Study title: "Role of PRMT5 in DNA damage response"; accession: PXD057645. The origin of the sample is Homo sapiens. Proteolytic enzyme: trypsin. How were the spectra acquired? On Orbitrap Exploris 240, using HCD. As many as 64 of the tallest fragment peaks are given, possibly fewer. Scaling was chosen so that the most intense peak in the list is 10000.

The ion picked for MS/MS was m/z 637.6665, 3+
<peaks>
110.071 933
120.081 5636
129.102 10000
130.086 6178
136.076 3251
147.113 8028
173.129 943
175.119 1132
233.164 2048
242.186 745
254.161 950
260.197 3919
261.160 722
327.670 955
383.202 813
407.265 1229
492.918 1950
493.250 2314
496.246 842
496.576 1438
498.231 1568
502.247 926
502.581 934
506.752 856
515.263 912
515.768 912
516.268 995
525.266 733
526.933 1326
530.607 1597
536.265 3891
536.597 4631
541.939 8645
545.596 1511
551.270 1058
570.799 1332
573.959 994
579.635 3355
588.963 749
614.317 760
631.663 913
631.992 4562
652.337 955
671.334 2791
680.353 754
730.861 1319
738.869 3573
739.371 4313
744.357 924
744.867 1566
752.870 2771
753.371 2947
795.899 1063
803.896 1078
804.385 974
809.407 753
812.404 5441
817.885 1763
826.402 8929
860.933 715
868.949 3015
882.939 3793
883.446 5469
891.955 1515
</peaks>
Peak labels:
120.081	F immonium
129.102	y1-18
130.086	y1-17
136.076	Y immonium
147.113	y1
233.164	internal-FL-28
242.186	y2-18
254.161	b2
260.197	y2
261.160	internal-FL
327.670	b5^2
383.202	b3
407.265	y3
498.231	b4
506.752	b8^2
570.799	b9^2
614.317	b10^2
631.663	prec-18^3
631.992	prec-17^3
671.334	b11^2
744.357	b12-17^2
752.870	b12^2
753.371	b12^2 M+1
817.885	b13-17^2
882.939	b14^2
883.446	b14^2 M+1
Candidate peptides:
1. PREDRATWKSNYFLK: 0.99
Theoretical neutral mass: 1909.9799 Da; Precursor mass error: -1.2 ppm; Backbone bonds with an ion: 11 of 14; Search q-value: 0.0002; Residues whose order the peaks leave open: P1-R2, A6-W8